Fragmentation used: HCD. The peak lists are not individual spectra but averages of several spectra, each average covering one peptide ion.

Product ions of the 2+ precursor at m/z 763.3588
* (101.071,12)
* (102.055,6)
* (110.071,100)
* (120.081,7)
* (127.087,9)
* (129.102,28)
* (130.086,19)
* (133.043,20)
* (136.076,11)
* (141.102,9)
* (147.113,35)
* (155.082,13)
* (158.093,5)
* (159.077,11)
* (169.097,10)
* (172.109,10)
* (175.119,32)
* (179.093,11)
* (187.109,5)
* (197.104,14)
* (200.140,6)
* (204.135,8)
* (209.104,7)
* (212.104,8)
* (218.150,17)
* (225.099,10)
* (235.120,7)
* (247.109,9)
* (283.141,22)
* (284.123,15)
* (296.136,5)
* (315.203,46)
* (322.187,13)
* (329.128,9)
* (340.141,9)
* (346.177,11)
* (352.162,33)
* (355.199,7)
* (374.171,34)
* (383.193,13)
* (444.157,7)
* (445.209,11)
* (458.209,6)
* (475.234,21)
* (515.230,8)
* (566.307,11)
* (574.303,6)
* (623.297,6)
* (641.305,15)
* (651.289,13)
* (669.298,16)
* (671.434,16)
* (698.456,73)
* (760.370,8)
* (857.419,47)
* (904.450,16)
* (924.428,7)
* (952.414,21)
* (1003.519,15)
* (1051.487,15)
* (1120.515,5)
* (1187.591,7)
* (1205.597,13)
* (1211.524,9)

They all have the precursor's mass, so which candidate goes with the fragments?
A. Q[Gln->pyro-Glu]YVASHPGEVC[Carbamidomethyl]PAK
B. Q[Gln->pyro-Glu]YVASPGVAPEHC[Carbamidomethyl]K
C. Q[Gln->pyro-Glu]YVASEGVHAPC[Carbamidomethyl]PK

Option A: Q[Gln->pyro-Glu]YVASHPGEVC[Carbamidomethyl]PAK. Matched fragment ions of the b and y series: 13 for A, 3 for B and 3 for C.

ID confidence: 99%
Interpreted peaks: {"Imm-E": 102.06, "Imm-H": 110.07, "PG-CO internal": 127.09, "y1-H2O": 129.10, "y1-NH3": 130.09, "Imm-C(cam)": 133.04, "Imm-Y": 136.08, "PA-CO internal": 141.10, "y1": 147.11, "PG internal": 155.08, "AS internal": 159.08, "PA internal": 169.10, "SH-CO internal": 197.10, "y2-H2O": 200.14, "y2": 218.15, "SH internal": 225.10, "HP internal": 235.12, "a2": 247.11, "PGE internal": 284.12, "ASH internal": 296.14, "y3": 315.20, "C[Carbamidomethyl]PA internal": 329.13, "a3": 346.18, "b3": 374.17, "PGEV internal": 383.19, "b4": 445.21, "y4-NH3": 458.21, "y4": 475.23, "y5": 574.30, "a6": 641.31, "b6-H2O": 651.29, "b6": 669.30, "y7": 760.37, "y8": 857.42, "a9": 924.43, "b9": 952.41, "b10": 1051.49, "b11": 1211.52}